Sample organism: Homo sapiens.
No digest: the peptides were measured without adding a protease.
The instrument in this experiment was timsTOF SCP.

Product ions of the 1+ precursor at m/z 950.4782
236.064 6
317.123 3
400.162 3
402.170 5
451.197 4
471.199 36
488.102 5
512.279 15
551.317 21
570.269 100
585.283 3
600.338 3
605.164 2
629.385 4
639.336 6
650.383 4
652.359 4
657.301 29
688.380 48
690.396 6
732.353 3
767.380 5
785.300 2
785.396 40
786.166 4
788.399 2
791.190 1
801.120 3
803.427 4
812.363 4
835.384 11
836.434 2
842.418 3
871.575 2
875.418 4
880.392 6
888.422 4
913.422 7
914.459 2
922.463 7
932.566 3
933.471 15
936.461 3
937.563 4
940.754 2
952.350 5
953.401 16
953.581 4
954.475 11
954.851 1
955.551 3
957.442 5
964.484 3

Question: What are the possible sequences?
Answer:
1) FDHAVSKF	99%

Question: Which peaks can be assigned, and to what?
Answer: b5 = 570.269 | y6 = 688.380 | b7 = 785.396 | b4 = 471.199 | b6 = 657.301 | y5 = 551.317 | b7-H2O = 767.380 | b3 = 400.162

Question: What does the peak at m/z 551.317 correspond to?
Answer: The peak at m/z 551.317 belongs to y5, i.e. the last 5 residues (AVSKF), charge 1+.

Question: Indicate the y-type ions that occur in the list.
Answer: y5 and y6.

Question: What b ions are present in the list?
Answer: b3, b4, b5, b6 and b7.